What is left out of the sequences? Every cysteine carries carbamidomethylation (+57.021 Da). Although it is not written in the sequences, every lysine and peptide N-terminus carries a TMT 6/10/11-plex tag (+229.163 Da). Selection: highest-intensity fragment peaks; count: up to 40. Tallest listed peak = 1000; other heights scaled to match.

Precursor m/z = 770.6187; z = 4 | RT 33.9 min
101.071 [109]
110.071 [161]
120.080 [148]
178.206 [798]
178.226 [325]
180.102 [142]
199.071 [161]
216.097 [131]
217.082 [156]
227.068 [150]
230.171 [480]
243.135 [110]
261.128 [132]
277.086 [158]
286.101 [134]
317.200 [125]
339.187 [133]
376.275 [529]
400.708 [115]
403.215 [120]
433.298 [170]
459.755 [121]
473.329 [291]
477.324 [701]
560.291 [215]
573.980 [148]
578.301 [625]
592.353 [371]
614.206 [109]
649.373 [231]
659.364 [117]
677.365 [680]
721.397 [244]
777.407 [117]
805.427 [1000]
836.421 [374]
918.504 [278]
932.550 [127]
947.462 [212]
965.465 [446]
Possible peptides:
  SSSSVQLM[Oxidation]ESSESTNTTIEDEDTK, fairly confident
Mass error: +0.5 ppm
Share of listed intensity explained: 70%
Bonds covered: 11 of 23
Taxon: Mus musculus
Observed mass: 3078.446 Da
Peaks accounted for:
  376.275 y1 +K
  477.324 y2 +T
  592.353 y3 +D
  721.397 y4 +E
  836.421 y5 +D
  965.465 y6 +E
  317.200 b1 +S
  578.301 b4 +SSS
  677.365 b5 +V
  805.427 b6 +Q
  918.504 b7 +L
  947.462 y6-H2O
  560.291 b4-H2O
  659.364 b5-H2O
  649.373 a5
  199.071 ES-H2O internal
  216.097 TN internal
  217.082 ES internal
  243.135 IE internal
  261.128 LM[Oxidation] internal
  277.086 M[Oxidation]E internal
  101.071 Imm-Q
  230.171 intact tag

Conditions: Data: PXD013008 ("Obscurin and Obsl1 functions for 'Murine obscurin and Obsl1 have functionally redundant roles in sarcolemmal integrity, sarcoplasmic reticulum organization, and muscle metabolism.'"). Sample source (organism): Mus musculus. The sample: run type: fraction series; material: tibialis anterior muscle. The proteins underwent trypsin digestion. Acquired on LTQ Orbitrap Elite with HCD.